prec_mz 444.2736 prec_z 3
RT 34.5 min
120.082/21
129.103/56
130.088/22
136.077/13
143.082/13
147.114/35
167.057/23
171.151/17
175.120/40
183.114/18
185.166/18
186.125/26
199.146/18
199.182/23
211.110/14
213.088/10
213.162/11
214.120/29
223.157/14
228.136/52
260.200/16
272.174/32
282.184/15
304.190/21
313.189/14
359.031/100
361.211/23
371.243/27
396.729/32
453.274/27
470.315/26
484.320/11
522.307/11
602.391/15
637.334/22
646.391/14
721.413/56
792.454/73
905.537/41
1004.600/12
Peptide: INVVLAGGHVVPR - 99%
Modified residues: none | Theoretical neutral mass: 1329.7881 Da | Share of listed intensity explained: 57% | Backbone bonds with an ion: 10 of 12 | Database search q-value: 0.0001 | From protein: PAS domain-containing serine/threonine-protein kinase (PASK, Q96RG2) | Residues: 439-451 | Residues the ladder does not order: I1-N2
Marked peaks:
120.082/21 [?]
129.103/56 [?]
130.088/22 [?]
136.077/13 [?]
143.082/13 [?]
147.114/35 [?]
167.057/23 [?]
171.151/17 [int. VV-CO]
175.120/40 [y1]
183.114/18 [?]
185.166/18 [int. VL-CO]
186.125/26 [y3++]
199.146/18 [int. VV]
199.182/23 [?]
211.110/14 [b2-NH3]
213.088/10 [?]
213.162/11 [int. VL]
214.120/29 [int. NV]
223.157/14 [?]
228.136/52 [b2]
260.200/16 [?]
272.174/32 [y2]
282.184/15 [?]
304.190/21 [y5++]
313.189/14 [int. NVV]
359.031/100 [?]
361.211/23 [y7++]
371.243/27 [y3]
396.729/32 [y8++]
453.274/27 [y9++]
470.315/26 [y4]
484.320/11 [?]
522.307/11 [?]
602.391/15 [?]
637.334/22 [?]
646.391/14 [?]
721.413/56 [y7]
792.454/73 [y8]
905.537/41 [y9]
1004.600/12 [y10]

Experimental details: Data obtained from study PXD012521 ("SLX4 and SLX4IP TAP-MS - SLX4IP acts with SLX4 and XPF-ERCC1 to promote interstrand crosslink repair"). Sampled organism(s): Homo sapiens. Recorded for this sample: strain: HEK293T; material: cells; genotype: stable expression of C-terminal SFB-tagged SLX4IP; treatment: untreated; extract: tandem affinity purification (streptavidin and S-protein beads). The peptides result from digestion with trypsin. Instrument: Q Exactive (fragmentation by HCD).